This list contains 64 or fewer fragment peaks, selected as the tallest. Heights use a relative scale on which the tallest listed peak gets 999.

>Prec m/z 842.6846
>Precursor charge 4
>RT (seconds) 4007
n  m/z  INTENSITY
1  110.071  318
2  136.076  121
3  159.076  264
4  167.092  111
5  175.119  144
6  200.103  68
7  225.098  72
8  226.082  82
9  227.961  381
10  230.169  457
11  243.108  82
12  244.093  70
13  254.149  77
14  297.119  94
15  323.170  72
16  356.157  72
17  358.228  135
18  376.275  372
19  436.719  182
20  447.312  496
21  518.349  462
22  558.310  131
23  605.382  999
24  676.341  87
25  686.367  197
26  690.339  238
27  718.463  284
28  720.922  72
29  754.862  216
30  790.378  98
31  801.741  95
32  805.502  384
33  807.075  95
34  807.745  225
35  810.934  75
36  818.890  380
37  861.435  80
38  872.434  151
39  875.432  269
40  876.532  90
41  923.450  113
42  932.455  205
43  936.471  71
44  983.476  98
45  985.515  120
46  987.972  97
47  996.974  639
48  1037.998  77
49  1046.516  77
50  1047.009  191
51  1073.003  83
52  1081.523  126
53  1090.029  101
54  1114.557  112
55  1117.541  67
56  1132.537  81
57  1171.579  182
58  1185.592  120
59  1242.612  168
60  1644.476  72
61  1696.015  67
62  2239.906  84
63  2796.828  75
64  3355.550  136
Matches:
#1 [TMT6plex]-QAEQE[Carbamidomethyl]LADAHEQLNEVSAQNASISAAK[TMT6plex]: 90%
Modified residues: a TMT 6/10/11-plex tag on the N-terminus, carbamidomethylation on E5 and a TMT 6/10/11-plex tag on K27
Formula: C135[13C]8H233N39[15N]2O52
Precursor mass error: +1.1 ppm
Bonds covered: 22 of 26
Peak labels: y1 376.275 | y2 447.312 | y3 518.349 | y4 605.382 | y5 718.463 | y6 805.502 | y7 876.532 | b1 358.228 | b3 558.310 | b4 686.367 | b5 872.434 | b6 985.515 | b8 1171.579 | b9 1242.612 | b10 2+ 690.339 | b11 2+ 754.862 | b12 2+ 818.890 | b13 2+ 875.432 | b14 2+ 932.455 | b15 2+ 996.974 | b16 2+ 1046.516 | b17 2+ 1090.029 | b14-H2O 2+ 923.450 | b15-H2O 2+ 987.972 | b16-NH3 2+ 1037.998 | b17-NH3 2+ 1081.523 | internal SA 159.076 | internal AQ 200.103 | internal NE-H2O 226.082 | internal QN 243.108 | internal NE 244.093 | H immonium 110.071 | tag ion 230.169

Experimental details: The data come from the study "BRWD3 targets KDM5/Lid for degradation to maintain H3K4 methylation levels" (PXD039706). Origin (species): Drosophila melanogaster. The sample: material: embryos; time: 18-24 h after egg laying; extract: anti-HA immunoprecipitation; mixed conditions: BRWD3-HA IP and Oregon-R control IP, 3 replicates each. Digestion of the proteins employed trypsin. Fragmentation was carried out by HCD, with Orbitrap Fusion as the instrument.